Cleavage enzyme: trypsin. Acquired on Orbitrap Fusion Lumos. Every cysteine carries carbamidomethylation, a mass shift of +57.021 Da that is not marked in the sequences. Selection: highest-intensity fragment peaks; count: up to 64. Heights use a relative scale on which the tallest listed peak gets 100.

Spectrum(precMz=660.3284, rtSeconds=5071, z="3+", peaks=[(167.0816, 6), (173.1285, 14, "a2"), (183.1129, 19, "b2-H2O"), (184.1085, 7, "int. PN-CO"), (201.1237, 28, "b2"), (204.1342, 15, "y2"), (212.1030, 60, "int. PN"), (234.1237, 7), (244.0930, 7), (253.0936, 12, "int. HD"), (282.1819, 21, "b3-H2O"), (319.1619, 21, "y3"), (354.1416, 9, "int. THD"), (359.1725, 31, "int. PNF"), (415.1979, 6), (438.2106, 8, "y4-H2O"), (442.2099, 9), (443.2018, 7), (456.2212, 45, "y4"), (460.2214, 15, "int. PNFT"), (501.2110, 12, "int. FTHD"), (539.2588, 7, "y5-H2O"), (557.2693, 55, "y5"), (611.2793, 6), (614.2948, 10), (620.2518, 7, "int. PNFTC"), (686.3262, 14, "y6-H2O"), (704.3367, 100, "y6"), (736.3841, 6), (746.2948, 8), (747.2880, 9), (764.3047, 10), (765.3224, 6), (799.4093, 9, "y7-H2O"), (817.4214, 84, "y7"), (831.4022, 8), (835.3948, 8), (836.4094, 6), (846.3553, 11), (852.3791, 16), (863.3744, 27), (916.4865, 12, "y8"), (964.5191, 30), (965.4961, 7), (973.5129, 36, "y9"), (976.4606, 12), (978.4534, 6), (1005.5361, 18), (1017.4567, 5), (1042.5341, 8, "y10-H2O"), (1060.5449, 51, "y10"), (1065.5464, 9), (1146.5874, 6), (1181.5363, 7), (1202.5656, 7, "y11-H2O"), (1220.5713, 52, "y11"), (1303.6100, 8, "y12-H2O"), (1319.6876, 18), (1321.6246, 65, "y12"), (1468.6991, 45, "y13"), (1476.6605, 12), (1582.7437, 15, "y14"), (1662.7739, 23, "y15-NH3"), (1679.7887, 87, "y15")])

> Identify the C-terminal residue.
Lysine [K].

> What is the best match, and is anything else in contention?
ISVPNFTCSGVIFTHDGK (99%)